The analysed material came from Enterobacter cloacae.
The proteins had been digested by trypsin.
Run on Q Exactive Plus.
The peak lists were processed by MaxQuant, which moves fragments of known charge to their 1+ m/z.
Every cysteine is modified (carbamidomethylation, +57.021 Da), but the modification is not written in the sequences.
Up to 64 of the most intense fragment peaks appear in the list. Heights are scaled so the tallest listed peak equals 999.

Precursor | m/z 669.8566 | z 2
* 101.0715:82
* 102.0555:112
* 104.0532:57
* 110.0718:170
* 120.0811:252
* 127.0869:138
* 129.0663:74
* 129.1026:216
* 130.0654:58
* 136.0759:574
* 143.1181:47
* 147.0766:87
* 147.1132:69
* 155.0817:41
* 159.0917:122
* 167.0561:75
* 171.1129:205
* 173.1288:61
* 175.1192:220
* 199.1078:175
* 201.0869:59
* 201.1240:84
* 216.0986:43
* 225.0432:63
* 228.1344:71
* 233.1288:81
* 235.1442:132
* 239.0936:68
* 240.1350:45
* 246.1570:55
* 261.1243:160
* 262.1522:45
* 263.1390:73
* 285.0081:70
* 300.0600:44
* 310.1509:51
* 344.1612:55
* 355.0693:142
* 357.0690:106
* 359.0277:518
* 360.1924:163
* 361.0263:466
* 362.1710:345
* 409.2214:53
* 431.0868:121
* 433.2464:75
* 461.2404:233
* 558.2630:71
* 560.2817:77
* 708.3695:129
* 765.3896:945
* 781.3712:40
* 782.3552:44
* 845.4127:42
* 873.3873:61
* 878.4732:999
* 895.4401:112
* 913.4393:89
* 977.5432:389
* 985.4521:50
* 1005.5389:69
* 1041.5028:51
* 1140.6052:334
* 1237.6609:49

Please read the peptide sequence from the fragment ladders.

The precursor ion at m/z 669.8566 carries charge 2+, so its neutral mass is 1337.699 Da.

y-ion series, C-terminus onward, starting at 19.018 (water plus a proton):
y1 175.1192: +156.1014 = R
y2 246.1570: +71.0378 = A
y3 409.2214: +163.0644 = Y
y(n) 708.3695: +299.1481 = a gap that may be L/I + W (this step gives no order)
y(n) 765.3896: +57.0201 = G
y(n) 878.4732: +113.0836 = L/I
y(n) 977.5432: +99.0700 = V
y(n) 1140.6052: +163.0620 = Y
y(n) 1237.6609: +97.0557 = P
How far from the last y ion to MH+? 101.05 = T

Beginning at a proton (1.007), read the b ions from the N-terminus:
b2 199.1078: +198.1005 = a gap that may be P + T (this step gives no order)
b3 362.1710: +163.0632 = Y
b4 461.2404: +99.0694 = V

Together the steps give TPYVLG<299.1481>YAR, with each open stretch written as its mass. L stands for leucine or isoleucine, which have the same mass.

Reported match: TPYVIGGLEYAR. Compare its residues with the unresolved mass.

299.1481: GLE, 299.148 by calculation
Total: 1337.698 Da calculated, 1337.699 Da from the precursor.

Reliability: 0.99
Identified fragments: 102.0555 = imm. E, 136.0759 = imm. Y, 171.1129 = a2, 175.1192 = y1, 199.1078 = b2, 228.1344 = int. IGG, 233.1288 = int. PY-CO, 235.1442 = int. YV-CO, 246.1570 = y2, 261.1243 = int. PY, 263.1390 = int. YV, 344.1612 = b3-H2O, 360.1924 = int. PYV, 362.1710 = b3, 409.2214 = y3, 433.2464 = a4, 461.2404 = b4, 708.3695 = y6, 765.3896 = y7, 878.4732 = y8, 977.5432 = y9, 1140.6052 = y10, 1237.6609 = y11